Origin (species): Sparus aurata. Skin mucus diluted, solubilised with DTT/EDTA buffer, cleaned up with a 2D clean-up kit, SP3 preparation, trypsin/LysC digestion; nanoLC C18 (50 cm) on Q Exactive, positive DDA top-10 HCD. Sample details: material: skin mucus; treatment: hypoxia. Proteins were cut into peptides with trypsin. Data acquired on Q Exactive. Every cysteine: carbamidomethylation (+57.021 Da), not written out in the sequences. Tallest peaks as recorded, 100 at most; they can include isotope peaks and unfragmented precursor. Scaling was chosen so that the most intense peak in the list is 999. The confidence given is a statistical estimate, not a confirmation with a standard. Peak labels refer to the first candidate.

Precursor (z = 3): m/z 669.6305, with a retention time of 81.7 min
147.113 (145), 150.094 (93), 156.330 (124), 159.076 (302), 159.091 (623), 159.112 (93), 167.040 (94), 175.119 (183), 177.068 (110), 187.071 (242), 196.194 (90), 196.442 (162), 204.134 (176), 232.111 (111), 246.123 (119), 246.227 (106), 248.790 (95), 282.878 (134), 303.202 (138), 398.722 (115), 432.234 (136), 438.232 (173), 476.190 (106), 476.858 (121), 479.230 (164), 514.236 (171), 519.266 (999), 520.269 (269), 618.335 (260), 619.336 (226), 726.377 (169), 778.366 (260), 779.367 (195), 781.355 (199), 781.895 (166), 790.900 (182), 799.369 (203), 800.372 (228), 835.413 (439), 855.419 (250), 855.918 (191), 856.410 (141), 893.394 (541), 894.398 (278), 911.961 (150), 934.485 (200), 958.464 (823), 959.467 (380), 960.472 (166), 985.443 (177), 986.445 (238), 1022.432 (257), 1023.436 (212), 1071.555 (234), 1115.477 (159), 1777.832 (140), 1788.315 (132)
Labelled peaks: y1 (175.119) | y3 (432.234) | y4 (519.266) | y5 (618.335) | y6 (778.366) | y7 (893.394) | y8 (1022.432) | b5 (514.236) | b8 (799.369) | b9 (985.443) | b8-H2O (781.355) | immonium W (159.091) | y4+i (520.269) | y6+i (779.367) | y7+i (894.398) | y8+i (1023.436)
Likeliest peptide: DGGQRPTSWEDCVSWAR [99%]
Error: -0.2 ppm
Intensity explained: 39%
Bonds covered: 9 of 16
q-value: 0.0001
Protein match: E1 ubiquitin-activating enzyme (uba7, A0A671XK77)
Order not shown by the fragments: D1-R5, P6-S8, W15-A16
Probable second peptide in the scan: LLRAEMEDLVSSKDDVGK/3 at m/z 669.01, with y1 (147.113) | y2 (204.134) | y3 (303.202) | y8 (835.413) | y9 (934.485) | b8 (958.464) | b9 (1071.555)